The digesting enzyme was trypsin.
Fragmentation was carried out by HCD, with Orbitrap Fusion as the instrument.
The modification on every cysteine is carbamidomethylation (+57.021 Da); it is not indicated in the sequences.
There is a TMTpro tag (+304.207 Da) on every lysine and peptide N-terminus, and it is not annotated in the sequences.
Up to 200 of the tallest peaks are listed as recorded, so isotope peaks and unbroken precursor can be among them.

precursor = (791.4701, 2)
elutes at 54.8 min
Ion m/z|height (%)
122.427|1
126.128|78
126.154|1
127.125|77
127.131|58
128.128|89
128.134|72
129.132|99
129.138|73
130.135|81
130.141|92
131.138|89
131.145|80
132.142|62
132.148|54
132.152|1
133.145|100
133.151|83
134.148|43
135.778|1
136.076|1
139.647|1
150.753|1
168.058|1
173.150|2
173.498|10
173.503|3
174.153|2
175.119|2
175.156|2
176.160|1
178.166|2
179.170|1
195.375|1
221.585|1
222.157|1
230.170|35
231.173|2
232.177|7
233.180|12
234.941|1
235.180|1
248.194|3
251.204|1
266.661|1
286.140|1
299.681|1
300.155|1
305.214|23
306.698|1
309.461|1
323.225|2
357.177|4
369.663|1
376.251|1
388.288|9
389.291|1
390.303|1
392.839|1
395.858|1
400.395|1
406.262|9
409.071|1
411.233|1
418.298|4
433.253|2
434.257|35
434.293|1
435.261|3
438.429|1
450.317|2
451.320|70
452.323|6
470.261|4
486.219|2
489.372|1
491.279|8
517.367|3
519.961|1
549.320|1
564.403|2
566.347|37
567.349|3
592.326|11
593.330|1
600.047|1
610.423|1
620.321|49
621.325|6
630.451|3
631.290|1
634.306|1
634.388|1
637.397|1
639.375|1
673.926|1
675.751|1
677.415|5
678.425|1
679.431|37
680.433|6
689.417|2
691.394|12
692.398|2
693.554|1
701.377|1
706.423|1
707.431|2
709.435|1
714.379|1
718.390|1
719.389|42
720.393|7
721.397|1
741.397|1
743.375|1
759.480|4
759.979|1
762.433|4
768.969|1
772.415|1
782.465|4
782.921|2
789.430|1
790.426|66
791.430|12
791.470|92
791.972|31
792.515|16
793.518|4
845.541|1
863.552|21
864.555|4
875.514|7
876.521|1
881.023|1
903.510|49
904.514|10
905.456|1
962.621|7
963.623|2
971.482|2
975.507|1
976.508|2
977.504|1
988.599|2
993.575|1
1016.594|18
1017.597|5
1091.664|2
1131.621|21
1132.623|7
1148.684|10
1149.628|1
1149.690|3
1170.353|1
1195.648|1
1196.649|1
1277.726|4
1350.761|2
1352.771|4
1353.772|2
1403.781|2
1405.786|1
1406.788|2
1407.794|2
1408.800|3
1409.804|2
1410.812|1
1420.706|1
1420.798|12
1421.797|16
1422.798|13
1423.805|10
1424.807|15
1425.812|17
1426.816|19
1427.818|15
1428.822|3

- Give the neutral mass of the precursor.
  Mass (neutral) 1580.926 Da, computed as (m/z − 1.00728) × 2.

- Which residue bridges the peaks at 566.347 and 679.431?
  That is a gap of 113.084, so it matches leucine or isoleucine (L/I) (residue mass 113.084).

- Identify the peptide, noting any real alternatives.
  EGEVAIIDK (99%)

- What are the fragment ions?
  reporter ion: 126.128
reporter ion: 127.125
reporter ion: 127.131
reporter ion: 128.128
reporter ion: 128.134
reporter ion: 129.132
reporter ion: 129.138
reporter ion: 130.135
reporter ion: 130.141
reporter ion: 131.138
reporter ion: 131.145
reporter ion: 132.142
reporter ion: 132.148
reporter ion: 132.152
reporter ion: 133.145
reporter ion: 133.151
reporter ion: 134.148
internal GEV: 286.140
internal EVA: 300.155
cleaved tag: 305.214
internal GEVA: 357.177
a1: 406.262
b1: 434.257
y1-NH3: 434.293
b1 iso1: 435.261
y1: 451.320
y1 iso1: 452.323
b2: 491.279
y2-NH3: 549.320
y2: 566.347
y2 iso1: 567.349
a3: 592.326
a3 iso1: 593.330
b3: 620.321
b3 iso1: 621.325
y3: 679.431
y3 iso1: 680.433
a4: 691.394
a4 iso1: 692.398
b4-H2O: 701.377
b4: 719.389
b4 iso1: 720.393
b4 iso2: 721.397
b5-H2O: 772.415
parent-H2O 2+: 782.465
parent 2+: 791.470
parent 2+ iso1: 791.972
y5-H2O: 845.541
y5: 863.552
y5 iso1: 864.555
a6: 875.514
a6 iso1: 876.521
b6: 903.510
b6 iso1: 904.514
y6: 962.621
y6 iso1: 963.623
a7: 988.599
b7: 1016.594
b7 iso1: 1017.597
y7: 1091.664
b8: 1131.621
b8 iso1: 1132.623
y8: 1148.684
y8 iso1: 1149.690

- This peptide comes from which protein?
  Connector enhancer of kinase suppressor of ras 2 (Cnksr2, Q9Z1T4), residues 964 to 972.

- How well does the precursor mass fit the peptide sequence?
  The m/z should be 791.4708 in theory, so the error is -0.9 ppm.

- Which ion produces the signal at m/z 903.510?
  What appears at m/z 903.510 is b6, namely the first 6 residues (EGEVAI), charge 1+.

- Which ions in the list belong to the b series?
  b1, b2, b3, b4, b6, b7 and b8.